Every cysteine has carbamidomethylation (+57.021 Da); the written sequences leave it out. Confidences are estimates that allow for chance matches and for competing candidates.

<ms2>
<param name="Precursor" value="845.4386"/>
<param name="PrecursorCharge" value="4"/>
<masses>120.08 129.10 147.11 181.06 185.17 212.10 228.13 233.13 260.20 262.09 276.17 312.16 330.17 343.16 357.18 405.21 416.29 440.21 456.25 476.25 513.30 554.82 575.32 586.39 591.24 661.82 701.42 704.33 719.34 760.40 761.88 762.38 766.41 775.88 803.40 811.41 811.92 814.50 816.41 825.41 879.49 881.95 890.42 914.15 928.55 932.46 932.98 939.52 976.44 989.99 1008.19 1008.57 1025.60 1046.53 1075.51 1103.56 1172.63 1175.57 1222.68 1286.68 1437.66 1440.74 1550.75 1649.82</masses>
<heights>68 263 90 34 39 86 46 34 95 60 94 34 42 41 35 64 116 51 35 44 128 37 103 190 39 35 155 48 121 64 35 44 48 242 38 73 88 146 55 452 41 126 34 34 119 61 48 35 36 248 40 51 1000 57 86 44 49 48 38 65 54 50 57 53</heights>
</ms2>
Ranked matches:
- FKEAVGQGDKDFDLVITDINM[Oxidation]PNLDGIGVIK selected as M+1 (highly likely)
Mods: oxidation on M21; Chemical formula: C150H241N37O49S; Monoisotopic mass: 3376.7225 Da; Neutral mass: 3377.725 Da (M+1 peak); Order not fixed by the main ion series: F1-K2, G6-Q7, G8-D11, T17-D18, G26-I27, G28-V29
Assignments:
- imm F, 120.08
- y1-H2O, 129.10
- y1, 147.11
- int PN, 212.10
- int IN, 228.13
- y2, 260.20
- int NM[Oxidation], 262.09
- b2, 276.17
- int ITD-H2O, 312.16
- int ITD, 330.17
- int DIN, 343.16
- int EAVG, 357.18
- b3, 405.21
- y4, 416.29
- int PNLD, 440.21
- b4, 476.25
- y10^2, 513.30
- b5, 575.32
- y6, 586.39
- b12^2, 661.82
- y7, 701.42
- b13^2, 719.34
- b7, 760.40
- b14^2, 775.88
- y8, 814.50
- b15-H2O^2, 816.41
- b15^2, 825.41
- b16^2, 881.95
- y9, 928.55
- b18^2, 989.99
- y10-NH3, 1008.57
- y10, 1025.60
- b19^2, 1046.53
- b20^2, 1103.56
- y11, 1172.63
- b11, 1175.57
- y12-CH4SO, 1222.68
- y12, 1286.68
- b13, 1437.66
- b14, 1550.75
- b15, 1649.82

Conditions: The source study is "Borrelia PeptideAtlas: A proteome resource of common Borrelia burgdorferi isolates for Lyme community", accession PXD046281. Sampled organism(s): Borreliella burgdorferi. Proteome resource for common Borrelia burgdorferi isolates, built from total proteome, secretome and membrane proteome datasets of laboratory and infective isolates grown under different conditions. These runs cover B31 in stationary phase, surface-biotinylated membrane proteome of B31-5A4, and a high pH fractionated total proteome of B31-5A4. Conditions of this sample: run type: fraction series; strain: B31-5A4; extract: total proteome, high pH reversed-phase fractionation; fraction: fraction 4.